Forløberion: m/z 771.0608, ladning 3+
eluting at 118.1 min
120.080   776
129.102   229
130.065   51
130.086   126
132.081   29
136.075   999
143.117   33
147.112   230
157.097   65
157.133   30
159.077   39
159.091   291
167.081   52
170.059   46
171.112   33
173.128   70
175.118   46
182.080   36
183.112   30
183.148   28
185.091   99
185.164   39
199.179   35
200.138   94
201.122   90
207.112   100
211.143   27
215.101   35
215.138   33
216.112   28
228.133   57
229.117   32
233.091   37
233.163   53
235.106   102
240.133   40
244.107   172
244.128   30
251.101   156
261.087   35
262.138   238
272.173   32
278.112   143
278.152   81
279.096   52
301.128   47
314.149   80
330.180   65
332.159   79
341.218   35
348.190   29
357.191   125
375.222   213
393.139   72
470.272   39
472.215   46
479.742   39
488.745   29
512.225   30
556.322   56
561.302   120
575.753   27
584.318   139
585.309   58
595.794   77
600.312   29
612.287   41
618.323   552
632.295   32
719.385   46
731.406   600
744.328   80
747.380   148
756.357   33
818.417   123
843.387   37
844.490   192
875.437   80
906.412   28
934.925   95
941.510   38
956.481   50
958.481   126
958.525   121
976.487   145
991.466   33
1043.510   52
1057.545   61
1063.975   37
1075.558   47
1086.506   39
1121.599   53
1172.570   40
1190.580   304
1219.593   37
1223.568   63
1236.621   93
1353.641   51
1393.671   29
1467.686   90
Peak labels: y1 (147.112), y2 (262.138), y3 (375.222), y4 (561.302), y5 (618.323), y6 (731.406), y7 (844.490), y8 (958.525), y9 (1121.599), y10 (1236.621), b2 (235.106), b3 (348.190), b5 (584.318), b6 (747.380), b7 (818.417), b8 (875.437), b9 (976.487), b9^2 (488.745), b10 (1075.558), b11 (1190.580), b11^2 (595.794), b12 (1353.641), b13 (1467.686), y1-18 (129.102), y1-17 (130.086), y2-18 (244.128), y5-18 (600.312), y8-17 (941.510), y10-17 (1219.593), b3-18 (330.180), b9-18 (958.481), b9-18^2 (479.742), b10-18 (1057.545), b11-18 (1172.570), a2 (207.112), a5 (556.322), a6 (719.385), int(IG-28) (143.117), int(GT) (159.077), int(IG) (171.112), int(SL-28) (173.128), int(SL-18) (183.112), int(NI-28) (200.138), int(SL) (201.122), int(VD) (215.101), int(GW-28) (216.112), int(NI) (228.133), int(LD) (229.117), int(GW) (244.107), int(DY-28) (251.101), int(YN) (278.112), int(DY) (279.096), int(HY) (301.128), int(NII) (341.218), int(IGW) (357.191), int(DYN) (393.139), int(IIGW) (470.272), int(GWLD) (472.215), immonium F (120.080), immonium Y (136.075), immonium W (159.091)
Peptide candidates: {"FSLVHYAGTVDYNIIGWLDK": "99%"}
Mods: none
Elemental formula: C110H159N25O30
Precursor mass error: -3.4 ppm
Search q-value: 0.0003
From protein: Myosin-4 (Myh4, Q5SX39)
Position in protein: 580-599
Taxon: Mus musculus
Precursor neutral mass: 2310.161 Da
Residues the ladder does not order: F1-S2, V4-H5

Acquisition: Sample species: Mus musculus. The study examines how pancreatic cancer-induced cachexia changes the active kinome of skeletal muscle. Mice received orthotopic pancreatic cancer cells or a sham surgery. Quadriceps muscle was collected when tumour-bearing mice showed cachexia and was profiled by kinase inhibitor bead enrichment and LC-MS/MS. Experimental condition: strain: C57BL/6J; material: quadriceps muscle; extract: multiplexed kinase inhibitor bead enrichment. Digested with trypsin. Instrument: Q Exactive HF, HCD.